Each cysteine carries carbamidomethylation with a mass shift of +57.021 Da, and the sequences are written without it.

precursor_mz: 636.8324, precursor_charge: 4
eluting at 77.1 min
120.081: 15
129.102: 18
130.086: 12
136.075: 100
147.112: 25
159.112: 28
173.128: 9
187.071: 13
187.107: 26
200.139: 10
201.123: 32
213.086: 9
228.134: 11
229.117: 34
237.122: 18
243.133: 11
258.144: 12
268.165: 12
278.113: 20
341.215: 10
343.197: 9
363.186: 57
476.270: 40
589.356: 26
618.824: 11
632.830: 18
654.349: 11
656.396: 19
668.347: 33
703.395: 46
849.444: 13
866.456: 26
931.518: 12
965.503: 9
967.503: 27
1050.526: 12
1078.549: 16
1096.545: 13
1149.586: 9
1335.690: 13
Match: VSVGIHKEDIDAAIETYNLLSEK, 0.99
Modifications: none
Calculated mass: 2543.3119 Da
Matched intensity: 85%
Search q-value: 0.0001
Protein: Ribonucleoside-diphosphate reductase large subunit (Rrm1, P07742)
Position in protein: 174-196
Species: Mus musculus
Peak annotations:
120.081: 15 <?>
129.102: 18 <y1-H2O>
130.086: 12 <y1-NH3>
136.075: 100 <immonium Y>
147.112: 25 <y1>
159.112: 28 <a2>
173.128: 9 <internal LS-CO>
187.071: 13 <internal DA>
187.107: 26 <b2>
200.139: 10 <internal NL-CO>
201.123: 32 <internal LS>
213.086: 9 <?>
228.134: 11 <internal NL>
229.117: 34 <internal DI>
237.122: 18 <?>
243.133: 11 <internal IE>
258.144: 12 <y2-H2O>
268.165: 12 <b3-H2O>
278.113: 20 <internal YN>
341.215: 10 <internal NLL>
343.197: 9 <b4>
363.186: 57 <y3>
476.270: 40 <y4>
589.356: 26 <y5>
618.824: 11 <?>
632.830: 18 <b12^2+>
654.349: 11 <?>
656.396: 19 <?>
668.347: 33 <b13^2+>
703.395: 46 <y6>
849.444: 13 <?>
866.456: 26 <y7>
931.518: 12 <?>
965.503: 9 <b9>
967.503: 27 <y8>
1050.526: 12 <?>
1078.549: 16 <y9-H2O>
1096.545: 13 <y9>
1149.586: 9 <?>
1335.690: 13 <b13>

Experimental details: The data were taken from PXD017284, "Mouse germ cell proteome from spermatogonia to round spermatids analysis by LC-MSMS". Species of origin: Mus musculus. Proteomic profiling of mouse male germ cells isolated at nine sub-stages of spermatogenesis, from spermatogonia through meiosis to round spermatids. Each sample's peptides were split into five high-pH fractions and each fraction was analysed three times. Experimental condition: material: male germ cells; fraction: fraction 3. Digested with trypsin. The spectra come from Q Exactive HF, and fragmentation was by HCD.